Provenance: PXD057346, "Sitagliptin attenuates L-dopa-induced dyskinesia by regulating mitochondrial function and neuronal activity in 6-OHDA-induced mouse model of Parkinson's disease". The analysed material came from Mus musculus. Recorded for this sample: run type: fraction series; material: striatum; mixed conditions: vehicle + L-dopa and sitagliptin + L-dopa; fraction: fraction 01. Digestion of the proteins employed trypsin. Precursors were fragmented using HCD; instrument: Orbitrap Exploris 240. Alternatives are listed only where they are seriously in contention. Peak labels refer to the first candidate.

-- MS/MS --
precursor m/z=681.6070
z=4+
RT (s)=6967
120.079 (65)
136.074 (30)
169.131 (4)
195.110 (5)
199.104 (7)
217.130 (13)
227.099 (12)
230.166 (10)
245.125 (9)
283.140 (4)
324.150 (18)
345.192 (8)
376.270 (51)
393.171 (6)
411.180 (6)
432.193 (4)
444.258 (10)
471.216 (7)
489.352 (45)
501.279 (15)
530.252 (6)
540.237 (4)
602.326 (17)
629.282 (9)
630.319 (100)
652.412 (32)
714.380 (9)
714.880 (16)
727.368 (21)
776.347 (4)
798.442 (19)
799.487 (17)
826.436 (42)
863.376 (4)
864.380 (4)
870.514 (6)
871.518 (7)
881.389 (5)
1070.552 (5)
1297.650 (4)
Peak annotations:
376.270,y1
489.352,y2
652.412,y3
870.514,y5
714.380,y10++
345.192,b1
444.258,b2
501.279,b3
630.319,b4
727.368,b5
826.436,b6
1070.552,b8
602.326,a4
798.442,a6
195.110,int(PP)
199.104,int(EP-CO)
217.130,int(PF-CO)
227.099,int(EP)
245.125,int(PF)
324.150,int(PEP)
411.180,int(PPES)
471.216,int(PFPE)
629.282,int(PPESFA)
120.079,imm(F)
136.074,imm(Y)
230.166,cleaved tag
714.880,y10++ 13C
Interpretation: [TMT6plex]-DVGEPVPFPEPPESFAFYIK[TMT6plex]
Confidence: 0.99
PTMs: a TMT 6/10/11-plex tag on the N-terminus and a TMT 6/10/11-plex tag on K20
Elemental formula: C126[13C]8H193N23[15N]2O35
Calculated monoisotopic mass: 2722.4300 Da
Intensity explained: 89%
Bond coverage: 12 of 19
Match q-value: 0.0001
Taxon: Mus musculus
Measured neutral mass: 2722.399 Da